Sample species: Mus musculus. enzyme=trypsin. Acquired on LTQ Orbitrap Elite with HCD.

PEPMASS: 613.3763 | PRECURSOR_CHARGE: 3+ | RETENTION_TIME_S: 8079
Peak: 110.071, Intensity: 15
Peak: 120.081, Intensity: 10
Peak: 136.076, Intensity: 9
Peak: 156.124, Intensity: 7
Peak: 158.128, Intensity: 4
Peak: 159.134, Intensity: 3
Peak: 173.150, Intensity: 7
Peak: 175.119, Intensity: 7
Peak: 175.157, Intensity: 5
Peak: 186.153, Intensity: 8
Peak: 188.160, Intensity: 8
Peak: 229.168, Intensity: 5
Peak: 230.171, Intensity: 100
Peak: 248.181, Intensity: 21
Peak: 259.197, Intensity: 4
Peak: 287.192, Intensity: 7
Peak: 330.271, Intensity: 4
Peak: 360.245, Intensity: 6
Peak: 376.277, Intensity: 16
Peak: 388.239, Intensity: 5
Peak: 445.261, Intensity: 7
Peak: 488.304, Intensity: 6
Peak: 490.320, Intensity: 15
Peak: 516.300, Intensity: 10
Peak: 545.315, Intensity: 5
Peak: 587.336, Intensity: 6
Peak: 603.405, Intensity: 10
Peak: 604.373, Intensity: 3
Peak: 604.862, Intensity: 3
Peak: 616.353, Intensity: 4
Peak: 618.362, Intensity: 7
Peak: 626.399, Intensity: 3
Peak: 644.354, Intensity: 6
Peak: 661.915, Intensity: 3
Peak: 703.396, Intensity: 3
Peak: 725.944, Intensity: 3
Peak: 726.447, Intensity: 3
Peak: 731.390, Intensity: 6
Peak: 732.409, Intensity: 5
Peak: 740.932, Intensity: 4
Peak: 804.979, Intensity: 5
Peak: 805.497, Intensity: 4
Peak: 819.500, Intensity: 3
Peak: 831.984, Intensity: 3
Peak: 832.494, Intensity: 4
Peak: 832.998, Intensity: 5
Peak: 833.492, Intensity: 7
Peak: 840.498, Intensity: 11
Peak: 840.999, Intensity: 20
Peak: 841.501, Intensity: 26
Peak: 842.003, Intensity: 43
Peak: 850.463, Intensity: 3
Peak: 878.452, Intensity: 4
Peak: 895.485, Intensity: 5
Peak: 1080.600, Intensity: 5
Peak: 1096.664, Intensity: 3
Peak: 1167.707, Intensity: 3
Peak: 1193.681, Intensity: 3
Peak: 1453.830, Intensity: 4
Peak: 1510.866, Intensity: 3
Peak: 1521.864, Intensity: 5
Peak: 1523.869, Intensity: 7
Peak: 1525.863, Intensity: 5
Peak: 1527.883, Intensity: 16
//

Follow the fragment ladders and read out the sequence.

With m/z 613.3763 and charge 3+, the precursor has a neutral mass of 1837.107 Da.

The y ladder begins at 19.018 (water plus a proton) and is read from the C-terminus:
y1 376.277: +357.259 = K(+229.16)
y2 490.320: +114.043 = N
y3 603.405: +113.085 = L/I
The gap from the last y ion to the whole peptide (MH+) is 1234.71, which corresponds to an unresolved gap

Reading from the N-terminal end, the b series starts at a proton (1.007):
b1 287.192: +286.185 = G with the terminal +229.16
b2 388.239: +101.047 = T
b3 445.261: +57.022 = G
b4 516.300: +71.039 = A
b5 587.336: +71.036 = A
b6 644.354: +57.018 = G
b7 731.390: +87.036 = S
b8 878.452: +147.062 = F

Joining the ladders at b 878.452 and y 603.405: 357.26 = K(+229.16)

We match the spectrum to (+229.16)-GTGAAGSFK(+229.16)LNK(+229.16), calculated mass 1837.103 Da. These steps cannot tell L from I.

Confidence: 0.99
Fragment annotation: immonium F at 120.081; cleaved tag at 230.171; a1 at 259.197; b1 at 287.192; a2 at 360.245; y1 at 376.277; b2 at 388.239; b3 at 445.261; a4 at 488.304; y2 at 490.320; b4 at 516.300; b5 at 587.336; y3 at 603.405; b9²⁺ at 618.362; y7²⁺ at 626.399; b6 at 644.354; y8²⁺ at 661.915; a7 at 703.396; y10²⁺ at 725.944; y10²⁺ iso1 at 726.447; b7 at 731.390; a8 at 850.463; b8 at 878.452